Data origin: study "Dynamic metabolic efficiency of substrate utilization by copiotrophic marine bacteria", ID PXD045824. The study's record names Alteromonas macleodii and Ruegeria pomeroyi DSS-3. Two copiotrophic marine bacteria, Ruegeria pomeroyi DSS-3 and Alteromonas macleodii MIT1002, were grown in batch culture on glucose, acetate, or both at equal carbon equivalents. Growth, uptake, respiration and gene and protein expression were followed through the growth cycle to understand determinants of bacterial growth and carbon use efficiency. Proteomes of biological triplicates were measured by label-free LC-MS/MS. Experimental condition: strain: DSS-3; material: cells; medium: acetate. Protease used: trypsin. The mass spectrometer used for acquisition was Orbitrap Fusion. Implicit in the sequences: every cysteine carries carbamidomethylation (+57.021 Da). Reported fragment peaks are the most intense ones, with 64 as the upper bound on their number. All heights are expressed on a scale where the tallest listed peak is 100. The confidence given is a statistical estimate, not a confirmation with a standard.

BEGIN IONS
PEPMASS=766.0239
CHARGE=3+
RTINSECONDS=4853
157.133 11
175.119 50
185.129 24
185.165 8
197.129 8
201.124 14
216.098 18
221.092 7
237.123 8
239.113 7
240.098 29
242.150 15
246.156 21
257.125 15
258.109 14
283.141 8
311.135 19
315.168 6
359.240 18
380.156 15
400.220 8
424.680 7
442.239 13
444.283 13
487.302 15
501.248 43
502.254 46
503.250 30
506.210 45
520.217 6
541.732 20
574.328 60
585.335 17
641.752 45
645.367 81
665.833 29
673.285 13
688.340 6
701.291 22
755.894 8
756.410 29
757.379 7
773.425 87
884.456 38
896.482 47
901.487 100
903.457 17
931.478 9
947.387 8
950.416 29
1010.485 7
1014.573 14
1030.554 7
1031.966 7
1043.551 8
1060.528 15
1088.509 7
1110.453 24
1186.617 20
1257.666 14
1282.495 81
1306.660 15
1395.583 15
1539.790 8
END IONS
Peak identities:
- 175.119: y1 +R
- 246.156: y2 +A
- 359.240: y3 +L
- 487.302: y4 +Q
- 574.328: y5 +S
- 645.367: y6 +A
- 773.425: y7 +Q
- 901.487: y8 +Q
- 1014.573: y9 +I
- 1186.617: y11 +GD
- 1257.666: y12 +A
- 221.092: b2 +YG
- 701.291: b6
- 520.217: b10++
- 1110.453: b11 +A
- 1282.495: b13 +GD
- 641.752: b13++
- 1395.583: b14 +I
- 756.410: y7-NH3
- 884.456: y8-NH3
- 442.239: y8-H2O++
- 157.133: internal LA-CO
- 185.129: internal LA
- 216.098: internal SQ
- 242.150: internal IQ
- 257.125: internal QQ
- 283.141: internal GPAG
- 400.220: internal ASQL
ID: YGEDHVSN(-nh3)GPAGDIQQASQLAR
Estimated confidence: 0.70
Also possible: nothing close
Observed mass: 2295.050 Da